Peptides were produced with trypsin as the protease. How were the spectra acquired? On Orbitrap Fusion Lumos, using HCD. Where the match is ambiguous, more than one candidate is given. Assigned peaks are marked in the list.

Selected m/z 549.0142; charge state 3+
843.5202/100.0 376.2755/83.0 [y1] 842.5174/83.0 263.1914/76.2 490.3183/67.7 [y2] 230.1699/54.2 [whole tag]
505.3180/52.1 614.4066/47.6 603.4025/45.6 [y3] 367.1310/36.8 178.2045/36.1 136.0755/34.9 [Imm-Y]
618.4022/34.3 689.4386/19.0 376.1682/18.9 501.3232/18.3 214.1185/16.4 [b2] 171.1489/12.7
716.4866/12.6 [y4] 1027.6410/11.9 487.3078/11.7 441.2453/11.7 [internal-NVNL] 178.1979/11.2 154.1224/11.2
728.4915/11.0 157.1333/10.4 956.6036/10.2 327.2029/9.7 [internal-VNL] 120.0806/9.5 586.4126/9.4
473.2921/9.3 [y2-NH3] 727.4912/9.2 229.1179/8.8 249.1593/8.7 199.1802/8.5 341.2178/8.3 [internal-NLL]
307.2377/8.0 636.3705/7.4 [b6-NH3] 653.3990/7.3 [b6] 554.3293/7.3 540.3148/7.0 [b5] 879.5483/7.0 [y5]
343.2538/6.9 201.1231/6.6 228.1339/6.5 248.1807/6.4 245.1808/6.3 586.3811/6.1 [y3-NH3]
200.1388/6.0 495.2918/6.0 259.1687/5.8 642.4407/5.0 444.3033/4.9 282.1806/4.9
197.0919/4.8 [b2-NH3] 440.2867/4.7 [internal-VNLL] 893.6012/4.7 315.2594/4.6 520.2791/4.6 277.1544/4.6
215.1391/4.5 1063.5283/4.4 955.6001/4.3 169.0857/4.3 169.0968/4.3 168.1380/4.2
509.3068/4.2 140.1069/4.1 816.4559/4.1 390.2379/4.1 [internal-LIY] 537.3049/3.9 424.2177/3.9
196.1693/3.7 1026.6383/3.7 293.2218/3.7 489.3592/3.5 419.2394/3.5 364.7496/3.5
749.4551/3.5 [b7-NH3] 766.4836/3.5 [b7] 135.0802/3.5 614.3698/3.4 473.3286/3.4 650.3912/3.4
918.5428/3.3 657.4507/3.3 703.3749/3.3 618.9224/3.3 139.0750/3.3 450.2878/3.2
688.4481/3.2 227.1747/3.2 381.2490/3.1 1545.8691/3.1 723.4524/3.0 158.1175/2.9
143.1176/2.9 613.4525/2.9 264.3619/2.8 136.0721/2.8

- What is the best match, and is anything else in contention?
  {"VNVNLLIYLLNK(tmt)": "99%"}

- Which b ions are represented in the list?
  b2, b5, b6 and b7.

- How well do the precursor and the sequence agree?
  Since the calculated m/z is 549.0132, the error works out to +1.9 ppm.

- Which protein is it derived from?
  Ras GTPase-activating-like protein IQGAP2 (Iqgap2, Q3UQ44), residues 1559 to 1570.